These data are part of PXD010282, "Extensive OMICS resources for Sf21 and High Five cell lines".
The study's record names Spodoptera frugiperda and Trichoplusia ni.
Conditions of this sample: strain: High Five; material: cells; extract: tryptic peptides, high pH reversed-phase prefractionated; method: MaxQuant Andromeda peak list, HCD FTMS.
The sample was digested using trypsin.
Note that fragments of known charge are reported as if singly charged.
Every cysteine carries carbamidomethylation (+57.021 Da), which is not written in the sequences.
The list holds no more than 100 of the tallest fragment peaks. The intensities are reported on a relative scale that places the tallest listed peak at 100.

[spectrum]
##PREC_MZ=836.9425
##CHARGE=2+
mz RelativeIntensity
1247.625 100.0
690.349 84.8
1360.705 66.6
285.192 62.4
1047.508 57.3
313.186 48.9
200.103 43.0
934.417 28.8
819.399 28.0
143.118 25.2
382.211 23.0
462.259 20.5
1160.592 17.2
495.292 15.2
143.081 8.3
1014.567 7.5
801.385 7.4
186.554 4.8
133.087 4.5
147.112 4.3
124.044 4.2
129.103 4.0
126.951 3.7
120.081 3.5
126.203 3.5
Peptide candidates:
#1 AAGIISLLDEPMSEVK - high
Theoretical neutral mass: 1671.8753 Da
Mass error: -2.9 ppm
Intensity explained: 88%
Cleavages seen: 11 of 15
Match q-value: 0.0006
Taxon: Spodoptera frugiperda
Observed mass: 1671.870 Da
Cleavage: one end was not made by the enzyme
Assigned peaks:
y11: 1247.625
y6: 690.349
y12: 1360.705
a4: 285.192
y9: 1047.508
b4: 313.186
b3: 200.103
y8: 934.417
y7: 819.399
y4: 462.259
y10: 1160.592
b6-H2O: 495.292
b2: 143.081
y7-H2O: 801.385
y1: 147.112
y1-H2O: 129.103